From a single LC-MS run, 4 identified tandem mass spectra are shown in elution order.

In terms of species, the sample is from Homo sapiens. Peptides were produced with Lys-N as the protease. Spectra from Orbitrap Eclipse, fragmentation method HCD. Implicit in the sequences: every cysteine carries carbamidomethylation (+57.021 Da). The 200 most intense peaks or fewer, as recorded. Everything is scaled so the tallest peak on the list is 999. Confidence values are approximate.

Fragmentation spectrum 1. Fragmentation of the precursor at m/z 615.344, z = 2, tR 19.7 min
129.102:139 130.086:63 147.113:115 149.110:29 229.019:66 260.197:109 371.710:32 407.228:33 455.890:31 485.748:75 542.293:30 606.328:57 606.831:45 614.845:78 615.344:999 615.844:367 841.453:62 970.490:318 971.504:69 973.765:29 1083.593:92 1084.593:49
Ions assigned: y1-H2O (129.102) | y1-NH3 (130.086) | y1 (147.113) | y2 (260.197) | b8^2 (485.748) | b9^2 (542.293) | precursor^2 (615.344) | precursor^2 M+1 (615.844) | b7 (841.453) | b8 (970.490)
Possible sequences: {"KREQEVAELK": "90%"}
Intensity explained: 79%
Source protein: Myosin-10 (MYH10, P35580)
Observed mass: 1228.673 Da
Stretches of unproven order: K1-A7

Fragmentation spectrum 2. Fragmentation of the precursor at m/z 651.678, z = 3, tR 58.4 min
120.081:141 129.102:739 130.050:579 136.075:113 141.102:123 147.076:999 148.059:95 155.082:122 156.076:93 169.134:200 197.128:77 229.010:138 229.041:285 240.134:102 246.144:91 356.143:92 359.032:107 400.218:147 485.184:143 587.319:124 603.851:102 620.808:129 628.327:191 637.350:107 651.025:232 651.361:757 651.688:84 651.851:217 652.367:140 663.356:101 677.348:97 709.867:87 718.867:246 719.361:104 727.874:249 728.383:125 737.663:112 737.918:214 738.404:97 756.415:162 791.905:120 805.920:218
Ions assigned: y1-NH3 (130.050) | y1 (147.076) | internal-GP (155.082) | internal-PV-CO (169.134) | internal-PV (197.128) | b2-H2O (240.134) | y2 (246.144) | internal-PEE (356.143) | y4 (400.218) | internal-PEEE (485.184) | b11^2 (620.808) | b6 (628.327) | y12^2 (663.356) | b12^2 (677.348) | b13-H2O^2 (718.867) | b13^2 (727.874) | b7-H2O (738.404) | b7 (756.415) | b15^2 (805.920)
Possible sequences: {"KEAGELKPEEEITVGPVQ": "99%"}
Intensity explained: 48%
Source protein: Coatomer subunit beta (COPB1, P53618)
Observed mass: 1952.012 Da
Stretches of unproven order: K1-L6, P8-E11

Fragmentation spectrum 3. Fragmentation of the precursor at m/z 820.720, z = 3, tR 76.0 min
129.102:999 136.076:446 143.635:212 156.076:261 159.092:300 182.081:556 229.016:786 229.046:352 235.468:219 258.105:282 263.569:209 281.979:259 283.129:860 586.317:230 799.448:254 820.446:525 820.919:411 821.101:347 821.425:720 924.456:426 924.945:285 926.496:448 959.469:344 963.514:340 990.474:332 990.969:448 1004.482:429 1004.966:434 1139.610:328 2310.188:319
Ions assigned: imm(Y) (136.076) | imm(W) (159.092) | y1 (182.081) | y2 (283.129) | b15^2 (924.456) | b7 (926.496) | b16^2 (1004.482)
Possible sequences: {"KIWEQIQPDLHTNDECVATY": "90%"}
Intensity explained: 28%
Source protein: Aminoacyl tRNA synthase complex-interacting multifunctional protein 1 (AIMP1, Q12904)
Observed mass: 2459.138 Da
Stretches of unproven order: K1-Q7, P8-E15, V17-A18

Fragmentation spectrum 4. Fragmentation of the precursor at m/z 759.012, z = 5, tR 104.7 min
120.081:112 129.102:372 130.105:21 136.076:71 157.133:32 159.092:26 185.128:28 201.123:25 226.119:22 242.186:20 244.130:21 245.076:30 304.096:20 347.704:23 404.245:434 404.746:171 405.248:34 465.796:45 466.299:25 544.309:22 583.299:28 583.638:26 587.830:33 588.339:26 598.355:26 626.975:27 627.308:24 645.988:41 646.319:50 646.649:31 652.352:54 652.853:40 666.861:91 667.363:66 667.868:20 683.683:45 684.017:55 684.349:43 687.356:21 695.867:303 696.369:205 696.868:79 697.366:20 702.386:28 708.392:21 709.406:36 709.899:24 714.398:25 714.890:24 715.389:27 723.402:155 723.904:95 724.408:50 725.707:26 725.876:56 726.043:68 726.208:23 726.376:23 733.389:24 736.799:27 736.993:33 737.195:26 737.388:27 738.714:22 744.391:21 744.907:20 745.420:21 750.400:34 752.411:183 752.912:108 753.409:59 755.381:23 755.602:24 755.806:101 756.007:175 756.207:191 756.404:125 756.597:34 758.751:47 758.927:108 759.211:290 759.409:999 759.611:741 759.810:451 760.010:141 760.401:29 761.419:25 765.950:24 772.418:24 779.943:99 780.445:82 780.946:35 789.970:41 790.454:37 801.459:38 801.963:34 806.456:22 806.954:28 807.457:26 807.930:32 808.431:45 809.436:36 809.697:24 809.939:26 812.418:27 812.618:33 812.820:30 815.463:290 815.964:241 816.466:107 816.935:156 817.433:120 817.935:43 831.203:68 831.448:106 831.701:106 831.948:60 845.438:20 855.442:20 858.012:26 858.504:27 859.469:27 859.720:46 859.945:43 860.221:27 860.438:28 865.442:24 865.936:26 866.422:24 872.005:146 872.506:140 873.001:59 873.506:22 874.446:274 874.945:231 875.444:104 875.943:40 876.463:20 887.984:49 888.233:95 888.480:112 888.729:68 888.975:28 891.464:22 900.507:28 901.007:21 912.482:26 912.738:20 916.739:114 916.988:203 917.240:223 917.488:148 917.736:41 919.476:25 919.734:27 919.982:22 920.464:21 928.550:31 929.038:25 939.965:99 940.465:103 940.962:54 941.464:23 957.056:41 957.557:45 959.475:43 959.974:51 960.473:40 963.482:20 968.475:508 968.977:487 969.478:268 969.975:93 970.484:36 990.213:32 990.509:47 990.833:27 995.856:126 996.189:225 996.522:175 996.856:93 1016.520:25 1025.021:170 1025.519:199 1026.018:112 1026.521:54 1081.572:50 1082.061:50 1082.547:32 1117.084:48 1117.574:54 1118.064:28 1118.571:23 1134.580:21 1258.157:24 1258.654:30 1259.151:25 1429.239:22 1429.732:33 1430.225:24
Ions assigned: imm(Y) (136.076) | internal-IA-CO (157.133) | internal-IA (185.128) | internal-SL (201.123) | b2 (242.186) | internal-DK (244.130) | internal-DE (245.076) | internal-GMD (304.096) | y8^2 (465.796) | y8^2 M+1 (466.299) | y15^3 (583.299) | y15^3 M+1 (583.638) | y10^2 (587.830) | b5 (598.355) | y16^3 (626.975) | y16^3 M+1 (627.308) | y17^3 (645.988) | y17^3 M+1 (646.319) | y17^3 M+2 (646.649) | y11^2 (652.352) | y11^2 M+1 (652.853) | b11^2 (666.861) | b11^2 M+1 (667.363) | b11^2 M+2 (667.868) | y18^3 (683.683) | y18^3 M+1 (684.017) | y18^3 M+2 (684.349) | y12-NH3^2 (687.356) | y12^2 (695.867) | y12^2 M+1 (696.369) | y12^2 M+2 (696.868) | y12^2 M+3 (697.366) | b12-H2O^2 (714.398) | b12-NH3^2 (714.890) | b12-NH3^2 M+1 (715.389) | b12^2 (723.402) | b12^2 M+1 (723.904) | b12^2 M+2 (724.408) | y32^5 (733.389) | b6-NH3 (744.391) | y13^2 (752.411) | y13^2 M+1 (752.912) | y13^2 M+2 (753.409) | precursor-NH3^5 (755.602) | precursor-NH3^5 M+1 (755.806) | precursor-NH3^5 M+2 (756.007) | precursor-NH3^5 M+3 (756.207) | b6 (761.419) | b13^2 (779.943) | b13^2 M+1 (780.445) | b13^2 M+2 (780.946) | b14-H2O^2 (806.456) | b14-NH3^2 (806.954) | b14-NH3^2 M+1 (807.457) | y14-H2O^2 (807.930) | y14-H2O^2 M+1 (808.431) | b14^2 (815.463) | b14^2 M+1 (815.964) | b14^2 M+2 (816.466) | y14^2 (816.935) | y14^2 M+1 (817.433) | y14^2 M+2 (817.935) | y15-H2O^2 (865.442) | y15-H2O^2 M+1 (865.936) | b15^2 (872.005) | b15^2 M+1 (872.506) | b15^2 M+2 (873.001) | b15^2 M+3 (873.506) | y15^2 (874.446) | y15^2 M+1 (874.945) | y15^2 M+2 (875.444) | y15^2 M+3 (875.943) | b16^2 (928.550) | y16^2 (939.965) | y16^2 M+1 (940.465) | y16^2 M+2 (940.962) | y16^2 M+3 (941.464) | b17^2 (957.056) | b17^2 M+1 (957.557) | y17-H2O^2 (959.475) | y17-H2O^2 M+1 (959.974) | y17-H2O^2 M+2 (960.473) | y17^2 (968.475) | y17^2 M+1 (968.977) | y17^2 M+2 (969.478) | y17^2 M+3 (969.975) | y18^2 (1025.021) | y18^2 M+1 (1025.519) | y18^2 M+2 (1026.018) | y18^2 M+3 (1026.521) | y19^2 (1081.572) | y20^2 (1117.084)
Possible sequences: {"KILQDYKSLQDIIAILGMDELSEEDKLTVSRAR": "99%"}
Intensity explained: 49%
Source protein: ATP synthase F(1) complex subunit beta, mitochondrial (ATP5F1B, P06576)
Observed mass: 3790.024 Da
Stretches of unproven order: L3-D5, K7-D11, E24-D25, K26-R33